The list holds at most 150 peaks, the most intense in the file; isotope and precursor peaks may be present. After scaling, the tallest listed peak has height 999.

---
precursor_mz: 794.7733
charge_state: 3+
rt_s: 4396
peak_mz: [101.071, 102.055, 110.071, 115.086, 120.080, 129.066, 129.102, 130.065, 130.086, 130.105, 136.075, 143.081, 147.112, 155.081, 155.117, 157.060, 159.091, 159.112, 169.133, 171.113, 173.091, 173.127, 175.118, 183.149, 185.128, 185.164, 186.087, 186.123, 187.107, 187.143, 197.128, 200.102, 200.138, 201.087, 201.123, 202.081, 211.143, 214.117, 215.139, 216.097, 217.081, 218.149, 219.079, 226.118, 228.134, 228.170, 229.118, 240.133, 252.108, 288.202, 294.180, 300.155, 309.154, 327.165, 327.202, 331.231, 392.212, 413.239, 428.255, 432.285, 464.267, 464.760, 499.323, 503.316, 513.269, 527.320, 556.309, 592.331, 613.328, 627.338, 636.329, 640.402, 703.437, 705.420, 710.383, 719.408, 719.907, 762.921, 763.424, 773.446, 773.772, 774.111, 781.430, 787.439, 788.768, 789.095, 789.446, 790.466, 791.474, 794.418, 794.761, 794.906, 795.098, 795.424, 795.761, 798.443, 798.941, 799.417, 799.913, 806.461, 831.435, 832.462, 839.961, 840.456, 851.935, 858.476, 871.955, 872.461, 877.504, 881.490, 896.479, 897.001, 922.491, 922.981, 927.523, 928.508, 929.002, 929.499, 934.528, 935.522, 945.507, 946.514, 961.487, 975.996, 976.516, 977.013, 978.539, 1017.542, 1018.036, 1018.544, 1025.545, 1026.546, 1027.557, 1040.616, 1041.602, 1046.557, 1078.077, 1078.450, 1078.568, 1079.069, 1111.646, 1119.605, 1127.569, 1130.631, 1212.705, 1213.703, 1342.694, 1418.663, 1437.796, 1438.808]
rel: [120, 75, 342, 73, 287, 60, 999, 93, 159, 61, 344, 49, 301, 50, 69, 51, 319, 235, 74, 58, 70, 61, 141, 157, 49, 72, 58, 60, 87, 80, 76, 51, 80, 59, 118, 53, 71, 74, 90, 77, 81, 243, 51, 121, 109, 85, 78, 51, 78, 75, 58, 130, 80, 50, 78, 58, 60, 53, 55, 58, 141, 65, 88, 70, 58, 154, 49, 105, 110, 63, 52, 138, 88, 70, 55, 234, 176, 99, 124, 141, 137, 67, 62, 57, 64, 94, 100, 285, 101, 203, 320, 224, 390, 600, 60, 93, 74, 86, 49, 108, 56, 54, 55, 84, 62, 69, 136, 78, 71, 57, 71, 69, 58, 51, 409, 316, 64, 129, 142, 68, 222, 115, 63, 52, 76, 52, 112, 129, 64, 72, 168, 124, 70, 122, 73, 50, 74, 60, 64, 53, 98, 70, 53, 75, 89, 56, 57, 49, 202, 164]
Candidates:
#1 KVAEVIM[+15.9949]ASPQTAIHSSIATLAK (0.99)
Modified residues: oxidation on M7; Calculated monoisotopic mass: 2381.2988 Da; Mass error: -0.3 ppm; Bonds covered: 18 of 22; Protein match: HTH-type transcriptional regulator HexR (VC_1148, Q9KSV8)
Identified fragments: y(1) 147.112; y(2) 218.149; y(3) 331.231; y(4) 432.285; y(5) 503.316; y(7) 703.437; y(8) 790.466; y(9) 927.523; y(9)++ 464.267; y(10) 1040.616; y(11) 1111.646; y(12) 1212.705; y(14) 1437.796; y(14)++ 719.408; y(15)++ 762.921; y(16)++ 798.443; y(17)++ 871.955; y(18)++ 928.508; y(21)++ 1078.077; b(2) 228.170; b(4) 428.255; b(5) 527.320; b(6) 640.402; b(7) 787.439; b(8) 858.476; b(9) 945.507; b(12)++ 636.329; b(13) 1342.694; b(16)++ 840.456; y(1)-H2O 129.102; y(1)-NH3 130.086; y(2)-H2O 200.138; y(2)-NH3 201.123; y(8)-NH3 773.446; y(16)-H2O++ 789.446; y(17)-CH4SO++ 839.961; b(2)-NH3 211.143; b(10)-NH3 1025.545; b(10)-NH3++ 513.269; b(12)-H2O++ 627.338; b(16)-H2O++ 831.435; b(20)-H2O++ 1017.542; a(5) 499.323; precursor-H2O+++ 788.768; int(TA-H2O) 155.081; int(VA) 171.113; int(TA) 173.091; int(AI) 185.128; int(TL-CO) 187.143; int(TL-H2O) 197.128; int(AE) 201.087; int(TL) 215.139; int(M[+15.9949]A) 219.079; int(PQ) 226.118; int(EV) 229.118; int(VAE) 300.155; int(PQT-H2O) 309.154; int(PQT) 327.165; int(AEVI) 413.239; imm(Q) 101.071; imm(E) 102.055; imm(H) 110.071; y(1)-H2O isotope 130.105; y(14)++ isotope 719.907; y(15)++ isotope 763.424; y(8) isotope 791.474; y(16)++ isotope 798.941; y(17)++ isotope 872.461; y(18)++ isotope 929.002; y(18)++ 2nd isotope 929.499; b(9) isotope 946.514; b(20)-H2O++ isotope 1018.036; b(20)-H2O++ 2nd isotope 1018.544; b(10)-NH3 isotope 1026.546; b(10)-NH3 2nd isotope 1027.557; y(12) isotope 1213.703; y(14) isotope 1438.808

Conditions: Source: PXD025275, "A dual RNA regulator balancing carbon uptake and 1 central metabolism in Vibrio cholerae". The sample analysed here came from Vibrio cholerae O1 biovar El Tor str. N16961. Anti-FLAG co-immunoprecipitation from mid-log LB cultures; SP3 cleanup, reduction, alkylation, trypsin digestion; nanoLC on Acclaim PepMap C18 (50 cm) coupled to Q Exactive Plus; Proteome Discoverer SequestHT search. Recorded for this sample: material: cell lysate immunoprecipitate; genotype: wild type with SPA-tagged vcdP over-expression plasmid; treatment: anti-FLAG pull-down; medium: LB; time: mid-log phase. Digestion enzyme: trypsin. Setup: Q Exactive Plus, HCD.